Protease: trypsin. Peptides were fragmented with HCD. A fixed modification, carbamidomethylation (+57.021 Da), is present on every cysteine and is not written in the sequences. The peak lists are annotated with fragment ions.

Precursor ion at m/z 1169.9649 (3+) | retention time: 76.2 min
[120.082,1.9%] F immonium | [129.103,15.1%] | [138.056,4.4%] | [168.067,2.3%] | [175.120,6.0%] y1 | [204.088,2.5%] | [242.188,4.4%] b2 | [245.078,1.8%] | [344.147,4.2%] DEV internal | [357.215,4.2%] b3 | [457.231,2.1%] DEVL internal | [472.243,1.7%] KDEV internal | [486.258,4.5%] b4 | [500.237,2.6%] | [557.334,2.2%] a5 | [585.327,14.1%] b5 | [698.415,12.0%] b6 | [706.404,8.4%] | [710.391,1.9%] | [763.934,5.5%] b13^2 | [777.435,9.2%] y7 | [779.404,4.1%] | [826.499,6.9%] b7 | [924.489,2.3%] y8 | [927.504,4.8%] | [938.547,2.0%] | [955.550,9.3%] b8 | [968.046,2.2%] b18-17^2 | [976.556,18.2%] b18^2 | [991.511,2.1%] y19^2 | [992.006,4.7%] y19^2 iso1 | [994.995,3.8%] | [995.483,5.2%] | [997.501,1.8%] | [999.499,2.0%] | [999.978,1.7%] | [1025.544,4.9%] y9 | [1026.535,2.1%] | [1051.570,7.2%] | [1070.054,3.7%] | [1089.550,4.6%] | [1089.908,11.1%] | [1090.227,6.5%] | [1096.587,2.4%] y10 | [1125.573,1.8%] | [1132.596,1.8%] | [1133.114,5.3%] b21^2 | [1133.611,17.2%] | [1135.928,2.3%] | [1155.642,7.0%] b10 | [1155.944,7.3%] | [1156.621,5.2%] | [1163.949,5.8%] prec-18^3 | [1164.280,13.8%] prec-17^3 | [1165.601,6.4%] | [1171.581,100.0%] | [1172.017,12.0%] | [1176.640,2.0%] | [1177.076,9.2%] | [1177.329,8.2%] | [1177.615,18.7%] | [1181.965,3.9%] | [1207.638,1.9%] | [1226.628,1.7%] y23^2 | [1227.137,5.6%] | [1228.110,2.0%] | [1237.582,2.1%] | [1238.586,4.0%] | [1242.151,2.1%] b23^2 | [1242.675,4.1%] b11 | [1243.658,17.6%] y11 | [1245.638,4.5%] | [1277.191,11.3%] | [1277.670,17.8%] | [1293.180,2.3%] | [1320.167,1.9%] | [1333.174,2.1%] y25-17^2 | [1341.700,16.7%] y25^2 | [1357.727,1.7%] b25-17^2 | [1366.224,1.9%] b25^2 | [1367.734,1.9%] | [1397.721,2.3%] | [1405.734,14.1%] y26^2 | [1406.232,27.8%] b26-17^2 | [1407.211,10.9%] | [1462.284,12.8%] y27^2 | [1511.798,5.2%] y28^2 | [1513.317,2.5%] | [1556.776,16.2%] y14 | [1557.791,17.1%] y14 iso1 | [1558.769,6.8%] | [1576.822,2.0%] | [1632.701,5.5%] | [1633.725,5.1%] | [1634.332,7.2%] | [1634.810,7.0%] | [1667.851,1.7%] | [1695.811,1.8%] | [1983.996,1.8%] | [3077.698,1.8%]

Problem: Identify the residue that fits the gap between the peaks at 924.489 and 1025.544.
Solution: That is a gap of 101.055, so it matches threonine (T) (residue mass 101.048).

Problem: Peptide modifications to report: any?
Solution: Negative.

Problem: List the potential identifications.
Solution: LKDEVLKETVSQRPGATVPTDFATFPSSAFLR
Chance of being right: 99%

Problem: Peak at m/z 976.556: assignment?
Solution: Assignment for m/z 976.556: b18^2, i.e. the first 18 residues (LKDEVLKETVSQRPGATV), charge 2+.

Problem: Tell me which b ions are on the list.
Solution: b2, b3, b4, b5, b6, b7, b8, b10, b11, b13, b18, b21, b23 and b25.

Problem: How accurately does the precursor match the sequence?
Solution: The theoretical m/z is 1169.9543, which gives an error of +9.1 ppm.

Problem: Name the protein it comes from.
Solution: Dynactin subunit 1 (DCTN1, Q14203), residues 1202 to 1233.